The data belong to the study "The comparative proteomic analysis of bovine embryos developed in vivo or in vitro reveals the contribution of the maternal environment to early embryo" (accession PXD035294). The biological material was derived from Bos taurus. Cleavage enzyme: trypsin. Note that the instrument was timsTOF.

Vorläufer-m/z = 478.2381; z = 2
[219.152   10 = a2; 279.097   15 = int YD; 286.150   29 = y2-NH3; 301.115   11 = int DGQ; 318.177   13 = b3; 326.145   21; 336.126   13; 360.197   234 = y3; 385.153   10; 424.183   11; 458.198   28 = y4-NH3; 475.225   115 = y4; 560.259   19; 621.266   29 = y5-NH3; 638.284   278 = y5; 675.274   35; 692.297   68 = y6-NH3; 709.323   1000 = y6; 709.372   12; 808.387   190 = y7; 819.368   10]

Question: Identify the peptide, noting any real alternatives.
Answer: FVAYDGQR, probability 90%

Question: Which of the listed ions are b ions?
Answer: b3.